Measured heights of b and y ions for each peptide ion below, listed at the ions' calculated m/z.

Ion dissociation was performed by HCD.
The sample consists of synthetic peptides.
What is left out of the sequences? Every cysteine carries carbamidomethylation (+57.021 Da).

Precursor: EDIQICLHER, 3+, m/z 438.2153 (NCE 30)
175.119	21 <y1>
221.114	12 <y3++>
245.077	13 <b2>
277.656	9 <y4++>
304.162	31 <y2>
357.671	68 <y5++>
414.213	58 <y6++>
441.220	74 <y3>
478.243	12 <y7++>
534.785	5 <y8++>
554.305	64 <y4>
714.335	100 <y5>
827.419	32 <y6>
955.478	7 <y7>

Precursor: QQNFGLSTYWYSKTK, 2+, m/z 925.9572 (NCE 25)
147.113	37 <y1>
248.160	71 <y2>
257.124	100 <b2>
371.167	50 <b3>
376.255	24 <y3>
463.287	98 <y4>
518.236	37 <b4>
626.351	74 <y5>
688.341	18 <b6>
797.899	19 <y13++>
812.430	42 <y6>
975.493	39 <y7>
1163.573	77 <y9>
1276.657	24 <y10>
1333.679	65 <y11>
1594.790	17 <y13>

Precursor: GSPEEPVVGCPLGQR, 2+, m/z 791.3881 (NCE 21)
145.061	1 <b2>
175.119	2 <y1>
242.114	1 <b3>
303.178	1 <y2>
360.199	5 <y3>
371.156	5 <b4>
443.732	1 <y8++>
473.283	1 <y4>
493.266	1 <y9++>
500.199	37 <b5>
541.792	18 <y10++>
570.336	11 <y5>
597.251	1 <b6>
606.314	5 <y11++>
696.320	7 <b7>
719.361	100 <y13++>
730.366	6 <y6>
762.877	2 <y14++>
787.388	37 <y7>
795.388	18 <b8>
852.410	3 <b9>
886.456	11 <y8>
985.525	3 <y9>
1012.440	5 <b10>
1082.578	62 <y10>
1211.620	5 <y11>
1222.577	2 <b12>
1279.599	1 <b13>
1340.663	1 <y12>
1407.657	1 <b14>
1437.715	1 <y13>

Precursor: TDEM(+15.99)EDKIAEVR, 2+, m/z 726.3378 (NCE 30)
175.119	49 <y1>
217.082	23 <b2>
274.187	100 <y2>
346.124	23 <b3>
403.230	22 <y3>
474.267	62 <y4>
553.779	30 <y9++>
587.351	30 <y5>
618.300	72 <y10++>
675.814	28 <y11++>
715.446	36 <y6>
830.473	28 <y7>
959.516	24 <y8>
1106.551	24 <y9>

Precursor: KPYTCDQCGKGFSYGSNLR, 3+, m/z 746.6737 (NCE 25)
175.119	8 <y1>
226.155	21 <b2>
389.218	8 <b3>
490.266	6 <b4>
546.299	23 <y5>
564.793	7 <y10++>
593.304	11 <y11++>
619.768	12 <b10++>
648.279	23 <b11++>
673.320	10 <y12++>
709.363	32 <y6>
721.813	16 <b12++>
737.349	29 <y13++>
765.324	30 <b6>
765.329	30 <b13++>
794.862	14 <y14++>
796.395	46 <y7>
874.878	21 <y15++>
875.372	20 <b15++>
893.382	9 <b7>
925.401	34 <y16++>
943.463	19 <y8>
1000.485	73 <y9>
1006.933	50 <y17++>
1032.451	6 <b18++>
1053.413	12 <b8>
1055.459	100 <y18++>
1110.434	24 <b9>
1185.601	10 <y11>
1345.632	7 <y12>

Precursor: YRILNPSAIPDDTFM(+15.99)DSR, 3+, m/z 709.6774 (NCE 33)
175.119	7 <y1>
262.151	39 <y2>
330.695	3 <b5++>
377.178	2 <y3>
379.221	2 <b6++>
422.737	3 <b7++>
458.256	7 <b8++>
524.213	3 <y4>
546.340	6 <b4>
550.222	42 <y9++>
660.383	36 <b5>
671.282	6 <y5>
772.329	12 <y6>
844.468	14 <b7>
887.356	12 <y7>
915.505	100 <b8>
1002.383	16 <y8>
1028.589	37 <b9>
1099.436	65 <y9>

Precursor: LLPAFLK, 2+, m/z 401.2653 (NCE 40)
147.113	99 <y1>
227.175	35 <b2>
260.197	100 <y2>
407.265	49 <y3>
478.302	44 <y4>
575.355	42 <y5>
688.439	2 <y6>

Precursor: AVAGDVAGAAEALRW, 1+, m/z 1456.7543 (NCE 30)
361.198	4 <y2>
414.198	6 <b5>
474.282	3 <y3>
513.267	6 <b6>
545.319	24 <y4>
584.304	4 <b7>
712.362	5 <b9>
745.399	3 <y6>
783.400	4 <b10>
873.458	3 <y8>
912.442	6 <b11>
944.495	5 <y9>
983.479	4 <b12>
1043.563	100 <y10>
1158.590	2 <y11>
1252.664	19 <b14>

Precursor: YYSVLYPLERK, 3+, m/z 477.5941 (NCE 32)
147.113	1 <y1>
152.111	1 <y2++>
273.174	1 <y4++>
303.214	5 <y2>
321.700	31 <y5++>
327.134	8 <b2>
403.232	10 <y6++>
414.166	4 <b3>
432.257	8 <y3>
459.774	4 <y7++>
509.308	2 <y8++>
513.234	1 <b4>
545.341	13 <y4>
552.824	6 <y9++>
626.318	1 <b5>
634.356	2 <y10++>
642.393	100 <y5>
805.457	27 <y6>
918.541	18 <y7>
1017.609	2 <y8>
1104.641	1 <y9>

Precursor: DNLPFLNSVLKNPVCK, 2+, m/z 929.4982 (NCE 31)
147.113	5 <y1>
230.077	87 <b2>
307.143	44 <y2>
343.161	18 <b3>
440.214	4 <b4>
503.265	47 <y4>
617.308	22 <y5>
745.403	14 <y6>
758.421	100 <y13++>
814.963	6 <y14++>
858.487	24 <y7>
957.555	6 <y8>
1044.587	19 <y9>
1158.630	30 <y10>
1271.714	11 <y11>
1355.732	5 <b12>
1418.782	5 <y12>
1515.835	23 <y13>